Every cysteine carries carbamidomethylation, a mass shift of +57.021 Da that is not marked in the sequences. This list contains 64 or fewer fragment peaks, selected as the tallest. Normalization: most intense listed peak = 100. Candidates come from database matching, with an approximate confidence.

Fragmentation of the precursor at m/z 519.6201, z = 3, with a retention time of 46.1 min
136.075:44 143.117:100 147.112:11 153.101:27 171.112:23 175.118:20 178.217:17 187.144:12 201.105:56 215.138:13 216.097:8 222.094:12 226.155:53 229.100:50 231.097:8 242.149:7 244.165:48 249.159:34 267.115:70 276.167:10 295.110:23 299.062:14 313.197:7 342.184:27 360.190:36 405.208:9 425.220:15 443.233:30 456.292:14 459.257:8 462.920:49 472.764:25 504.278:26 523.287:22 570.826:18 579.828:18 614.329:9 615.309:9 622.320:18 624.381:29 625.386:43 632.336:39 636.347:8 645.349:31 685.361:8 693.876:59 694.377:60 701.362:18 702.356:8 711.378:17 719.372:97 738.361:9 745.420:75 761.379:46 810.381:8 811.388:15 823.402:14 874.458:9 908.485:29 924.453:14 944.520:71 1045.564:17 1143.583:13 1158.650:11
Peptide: AVPMLTPKPYSQPK (high, 99%)
Modified residues: none; Formula: C72H117N17O19S; Mass error: -3.1 ppm; Explained intensity: 62%; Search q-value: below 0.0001; Precursor neutral mass: 1555.838 Da; Residues whose order the peaks leave open: A1-V2, P7-K8, S11-Q12
Annotated peaks:
  147.112 y1
  244.165 y2
  459.257 y4
  622.320 y5
  719.372 y6
  360.190 y6^2+
  944.520 y8
  472.764 y8^2+
  1045.564 y9
  523.287 y9^2+
  1158.650 y10
  579.828 y10^2+
  645.349 y11^2+
  693.876 y12^2+
  462.920 y12^3+
  171.112 b2
  226.155 y2-18
  701.362 y6-18
  570.826 y10-18^2+
  636.347 y11-18^2+
  685.361 y12-17^2+
  153.101 b2-18
  143.117 a2
  187.144 int LT-28
  201.105 int PM-28
  215.138 int LT
  216.097 int SQ
  229.100 int PM
  342.184 int PML
  443.233 int PMLT
  136.075 Y immonium
  694.377 y12^2+ isotope
Looks chimeric with: MYLQVETR [z=2] - y1 175.118, y2 276.167, b2 295.110, y3 405.208, y4 504.278, y5 632.336, y6 745.420, y7 908.485

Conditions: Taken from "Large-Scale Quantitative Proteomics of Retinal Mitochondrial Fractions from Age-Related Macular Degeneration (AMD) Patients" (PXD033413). Taxon: Homo sapiens. Sample details: material: retinal pigment epithelium, organelle-enriched fraction; clinical group: no AMD (Minnesota Grading System stage 1). Digest: trypsin. Which instrument? Orbitrap Fusion Lumos.